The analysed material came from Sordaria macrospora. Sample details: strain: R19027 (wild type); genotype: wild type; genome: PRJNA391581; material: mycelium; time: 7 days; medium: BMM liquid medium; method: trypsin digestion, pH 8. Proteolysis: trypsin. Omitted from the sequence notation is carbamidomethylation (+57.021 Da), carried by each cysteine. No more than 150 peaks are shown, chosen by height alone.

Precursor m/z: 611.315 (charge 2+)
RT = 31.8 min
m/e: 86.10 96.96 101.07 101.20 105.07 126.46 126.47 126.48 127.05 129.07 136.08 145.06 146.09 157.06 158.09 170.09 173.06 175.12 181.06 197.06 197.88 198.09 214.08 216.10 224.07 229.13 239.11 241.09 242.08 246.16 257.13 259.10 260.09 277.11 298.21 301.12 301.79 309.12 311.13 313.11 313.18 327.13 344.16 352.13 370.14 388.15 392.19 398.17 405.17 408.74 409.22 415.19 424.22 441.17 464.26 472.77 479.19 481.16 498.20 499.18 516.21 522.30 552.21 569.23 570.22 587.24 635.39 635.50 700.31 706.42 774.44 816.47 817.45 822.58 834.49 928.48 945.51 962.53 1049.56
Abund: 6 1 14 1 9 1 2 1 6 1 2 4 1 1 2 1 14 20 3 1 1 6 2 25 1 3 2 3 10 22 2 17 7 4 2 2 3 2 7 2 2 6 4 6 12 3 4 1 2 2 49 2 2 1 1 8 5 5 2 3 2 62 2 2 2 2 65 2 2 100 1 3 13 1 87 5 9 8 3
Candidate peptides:
1. GDSQQALLYAR, probability 99%
Formula: C52H84N16O18
Calculated mass: 1220.6149 Da
Cleavages seen: 9 of 10
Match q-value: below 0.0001
Protein's organism: Sordaria macrospora
Neutral mass: 1220.615 Da
What each peak is: 86.10 Imm-L/I; 101.07 Imm-Q; 136.08 Imm-Y; 145.06 a(2); 158.09 y(1)-17; 173.06 b(2); 175.12 y(1); 198.09 internal SQ-18; 216.10 internal SQ; 229.13 y(2)-17; 242.08 b(3)-18; 246.16 y(2); 257.13 internal QQ; 260.09 b(3); 298.21 internal ALL; 313.18 internal QAL; 344.16 internal SQQ; 370.14 b(4)-18; 388.15 b(4); 392.19 y(3)-17; 409.22 y(3); 415.19 internal SQQA; 498.20 b(5)-18; 499.18 b(5)-17; 516.21 b(5); 522.30 y(4); 569.23 b(6)-18; 570.22 b(6)-17; 587.24 b(6); 635.39 y(5); 700.31 b(7); 706.42 y(6); 817.45 y(7)-17; 834.49 y(7); 945.51 y(8)-17; 962.53 y(8); 1049.56 y(9)